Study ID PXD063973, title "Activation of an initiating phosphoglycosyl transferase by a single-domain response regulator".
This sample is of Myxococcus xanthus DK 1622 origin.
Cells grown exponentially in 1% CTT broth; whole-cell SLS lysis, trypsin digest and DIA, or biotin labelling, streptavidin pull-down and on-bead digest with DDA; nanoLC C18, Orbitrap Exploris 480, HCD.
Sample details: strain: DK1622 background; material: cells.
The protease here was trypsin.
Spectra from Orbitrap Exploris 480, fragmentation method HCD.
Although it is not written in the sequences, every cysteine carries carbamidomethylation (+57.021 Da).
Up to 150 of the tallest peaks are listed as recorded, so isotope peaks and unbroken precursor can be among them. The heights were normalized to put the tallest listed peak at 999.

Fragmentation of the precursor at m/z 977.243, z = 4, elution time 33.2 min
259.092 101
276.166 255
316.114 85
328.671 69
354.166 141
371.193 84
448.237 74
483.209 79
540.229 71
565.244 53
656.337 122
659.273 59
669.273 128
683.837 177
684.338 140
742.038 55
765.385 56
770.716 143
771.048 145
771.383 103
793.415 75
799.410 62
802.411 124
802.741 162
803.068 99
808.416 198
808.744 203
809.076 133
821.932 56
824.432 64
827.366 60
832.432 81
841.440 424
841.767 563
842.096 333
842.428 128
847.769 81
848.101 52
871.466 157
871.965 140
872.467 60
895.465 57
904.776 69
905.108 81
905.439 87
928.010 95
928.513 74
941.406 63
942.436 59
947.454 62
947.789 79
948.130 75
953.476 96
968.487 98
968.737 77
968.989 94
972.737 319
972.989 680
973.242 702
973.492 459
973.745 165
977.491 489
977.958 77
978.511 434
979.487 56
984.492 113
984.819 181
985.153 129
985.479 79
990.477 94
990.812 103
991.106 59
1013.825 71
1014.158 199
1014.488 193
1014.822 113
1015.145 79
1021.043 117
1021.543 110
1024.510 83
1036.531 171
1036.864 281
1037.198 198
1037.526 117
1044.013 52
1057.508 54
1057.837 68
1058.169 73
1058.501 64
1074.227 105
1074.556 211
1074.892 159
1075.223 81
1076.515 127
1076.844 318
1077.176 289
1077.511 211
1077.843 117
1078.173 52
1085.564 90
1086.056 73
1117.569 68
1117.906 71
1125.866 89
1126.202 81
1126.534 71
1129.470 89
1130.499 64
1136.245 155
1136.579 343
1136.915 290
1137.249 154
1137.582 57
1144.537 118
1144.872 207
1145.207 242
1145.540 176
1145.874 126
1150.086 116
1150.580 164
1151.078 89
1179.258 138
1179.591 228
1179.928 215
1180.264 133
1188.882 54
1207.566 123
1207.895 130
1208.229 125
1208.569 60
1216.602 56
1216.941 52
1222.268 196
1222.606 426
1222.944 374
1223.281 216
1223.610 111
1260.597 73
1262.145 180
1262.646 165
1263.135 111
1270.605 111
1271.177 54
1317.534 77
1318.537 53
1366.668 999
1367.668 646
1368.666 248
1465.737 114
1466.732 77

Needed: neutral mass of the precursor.
The m/z less the proton mass (1.00728), all multiplied by 4, is 3904.943 Da.

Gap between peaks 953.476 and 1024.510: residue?
Difference 71.034, in line with alanine (A) (residue mass 71.037).

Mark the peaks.
y7 = 824.432, y8 +E = 953.476, y9 +A = 1024.510, y13 = 1366.668, y13^2 = 683.837, y14 +V = 1465.737, y27^3 = 984.492, y29^3 +GV = 1036.531, y30^3 +L = 1074.227, y32^3 +GE = 1136.245, y33^3 +E = 1179.258, y34^3 +E = 1222.268, b3 +QLE = 371.193, b3-NH3 = 354.166, b4-NH3 = 483.209, b5-NH3 = 540.229, b6-NH3 = 669.273, b18-NH3^2 = 979.487, b23-NH3^2 = 1262.145, prec-H2O^4 = 972.737, prec-NH3^4 = 972.989, int EE = 259.092, int EEG = 316.114, y13^2 isotope = 684.338, prec-NH3^4 isotope = 973.242, prec-NH3^4 2nd isotope = 973.492, prec-NH3^4 3rd isotope = 973.745, y27^3 isotope = 984.819, y27^3 2nd isotope = 985.153, y27^3 3rd isotope = 985.479, y29^3 isotope = 1036.864, y29^3 2nd isotope = 1037.198, y29^3 3rd isotope = 1037.526, y30^3 isotope = 1074.556, y30^3 2nd isotope = 1074.892, y30^3 3rd isotope = 1075.223, y32^3 isotope = 1136.579, y32^3 2nd isotope = 1136.915, y32^3 3rd isotope = 1137.249, y33^3 isotope = 1179.591, y33^3 2nd isotope = 1179.928, y33^3 3rd isotope = 1180.264, y34^3 isotope = 1222.606, y34^3 2nd isotope = 1222.944, y34^3 3rd isotope = 1223.281, b23-NH3^2 isotope = 1262.646, y13 isotope = 1367.668, y13 2nd isotope = 1368.666, y14 isotope = 1466.732

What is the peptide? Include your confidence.
QLEEGELGVVERPEPAQIEHSLVPSSAAEQMFALSK
Probability correct: 99%
Close rivals: n/a